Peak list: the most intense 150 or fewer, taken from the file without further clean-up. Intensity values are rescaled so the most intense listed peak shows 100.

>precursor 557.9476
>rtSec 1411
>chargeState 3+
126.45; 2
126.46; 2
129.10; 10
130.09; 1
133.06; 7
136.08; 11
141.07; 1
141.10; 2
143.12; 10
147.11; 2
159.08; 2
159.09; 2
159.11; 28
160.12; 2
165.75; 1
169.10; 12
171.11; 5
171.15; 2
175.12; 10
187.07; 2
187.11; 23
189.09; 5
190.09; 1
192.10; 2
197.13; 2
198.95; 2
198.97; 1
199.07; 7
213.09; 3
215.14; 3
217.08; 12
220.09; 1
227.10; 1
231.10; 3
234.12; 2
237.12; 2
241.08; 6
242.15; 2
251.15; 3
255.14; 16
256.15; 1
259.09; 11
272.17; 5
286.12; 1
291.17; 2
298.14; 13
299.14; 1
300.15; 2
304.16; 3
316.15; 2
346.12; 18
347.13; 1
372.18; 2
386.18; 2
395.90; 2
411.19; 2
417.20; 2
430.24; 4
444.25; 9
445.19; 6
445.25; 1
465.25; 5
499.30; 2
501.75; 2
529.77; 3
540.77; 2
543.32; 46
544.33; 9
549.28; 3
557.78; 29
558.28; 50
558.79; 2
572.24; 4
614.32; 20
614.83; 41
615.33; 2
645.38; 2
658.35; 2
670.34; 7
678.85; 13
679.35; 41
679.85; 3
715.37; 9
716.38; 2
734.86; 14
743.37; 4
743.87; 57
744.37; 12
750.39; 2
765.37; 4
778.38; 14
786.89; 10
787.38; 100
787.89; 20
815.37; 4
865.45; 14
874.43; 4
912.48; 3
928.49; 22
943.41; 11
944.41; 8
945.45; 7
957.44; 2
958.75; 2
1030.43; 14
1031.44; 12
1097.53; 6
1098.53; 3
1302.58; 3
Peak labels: 543.32 is y5, 159.11 is a2, 187.11 is b2, 928.49 is y9, 614.32 is y12++, 346.12 is int. SEE, 255.14 is y2-NH3, 778.38 is y15-NH3++, 298.14 is b3-H2O, 678.85 is y13++, 169.10 is b2-H2O, 786.89 is y15++, 175.12 is y1, 544.33 is y5 isotope, 715.37 is y7, 445.19 is b4, 1097.53 is y11-NH3, 272.17 is y2, 743.37 is y14++, 430.24 is y4, 1098.53 is y11-NH3 isotope, 658.35 is y6, 716.38 is y7 isotope, 160.12 is a2 isotope, 300.15 is int. EIG, 386.18 is int. GRGD, 316.15 is b3, 372.18 is int. EEI, 347.13 is int. SEE isotope, 256.15 is y2-NH3 isotope, 299.14 is b3-H2O isotope
Possible peptides:
- VSEEIGEGRGDLGTPR [confident]
Modified residues: none; Monoisotopic mass: 1670.8224 Da; Error: -0.8 ppm; Matched intensity: 32%; Source protein: RNA helicase (SMACR_07645, A0A8S8ZWU4); Protein positions: 746-761; Neutral mass: 1670.821 Da; Order taken from the database: I5-E7, G8-R9, G13-T14

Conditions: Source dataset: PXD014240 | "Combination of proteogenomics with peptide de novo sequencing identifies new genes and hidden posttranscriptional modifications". The sample comes from Sordaria macrospora. The protease here was trypsin.